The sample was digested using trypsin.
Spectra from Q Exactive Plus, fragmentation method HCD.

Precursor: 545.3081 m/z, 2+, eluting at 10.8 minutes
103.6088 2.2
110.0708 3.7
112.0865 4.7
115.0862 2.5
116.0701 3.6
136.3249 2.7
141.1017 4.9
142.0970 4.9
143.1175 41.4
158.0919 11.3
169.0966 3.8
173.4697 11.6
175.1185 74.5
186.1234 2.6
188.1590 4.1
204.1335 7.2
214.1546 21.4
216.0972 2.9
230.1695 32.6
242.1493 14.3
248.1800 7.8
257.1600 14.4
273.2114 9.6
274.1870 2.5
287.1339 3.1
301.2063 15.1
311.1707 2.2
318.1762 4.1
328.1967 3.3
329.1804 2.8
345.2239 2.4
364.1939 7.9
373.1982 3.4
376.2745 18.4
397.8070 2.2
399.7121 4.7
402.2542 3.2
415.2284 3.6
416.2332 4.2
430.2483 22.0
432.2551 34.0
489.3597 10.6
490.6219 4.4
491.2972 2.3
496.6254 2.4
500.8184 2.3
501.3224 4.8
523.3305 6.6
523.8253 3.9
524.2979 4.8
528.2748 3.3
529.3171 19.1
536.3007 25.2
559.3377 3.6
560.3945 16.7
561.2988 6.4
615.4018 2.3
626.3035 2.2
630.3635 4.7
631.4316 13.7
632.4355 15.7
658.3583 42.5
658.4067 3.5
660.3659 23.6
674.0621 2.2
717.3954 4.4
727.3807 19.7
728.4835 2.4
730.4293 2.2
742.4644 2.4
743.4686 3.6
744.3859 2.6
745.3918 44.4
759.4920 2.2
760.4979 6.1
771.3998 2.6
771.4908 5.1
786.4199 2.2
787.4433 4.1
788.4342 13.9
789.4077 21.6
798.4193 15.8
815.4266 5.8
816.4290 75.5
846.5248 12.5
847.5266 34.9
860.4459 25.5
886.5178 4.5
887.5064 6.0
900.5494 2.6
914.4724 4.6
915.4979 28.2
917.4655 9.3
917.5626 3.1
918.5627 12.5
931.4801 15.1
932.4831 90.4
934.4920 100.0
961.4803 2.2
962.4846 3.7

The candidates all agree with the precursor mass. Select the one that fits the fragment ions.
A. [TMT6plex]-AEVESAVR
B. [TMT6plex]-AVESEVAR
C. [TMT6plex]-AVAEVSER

[TMT6plex]-AEVESAVR, choice A. Counting the matched b and y ions gives 14 for A, 8 for B and 4 for C.

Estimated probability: 99%
Peak identities: 816.4290 = b(6), 175.1185 = y(1), 745.3918 = b(5), 658.3583 = b(4), 432.2551 = y(4), 230.1695 = intact tag, 915.4979 = b(7), 536.3007 = p-H2O++, 660.3659 = y(6), 430.2483 = b(2), 789.4077 = y(7), 727.3807 = b(5)-H2O, 529.3171 = b(3), 798.4193 = b(6)-H2O, 301.2063 = b(1), 257.1600 = y(2)-NH3, 788.4342 = a(6), 158.0919 = y(1)-NH3, 273.2114 = a(1), 561.2988 = y(5), 887.5064 = a(7), 501.3224 = a(3), 630.3635 = a(4), 112.0865 = R-NH3 immonium, 717.3954 = a(5), 415.2284 = y(4)-NH3, 328.1967 = y(3)-NH3, 402.2542 = a(2), 771.3998 = y(7)-H2O, 274.1870 = y(2), 345.2239 = y(3)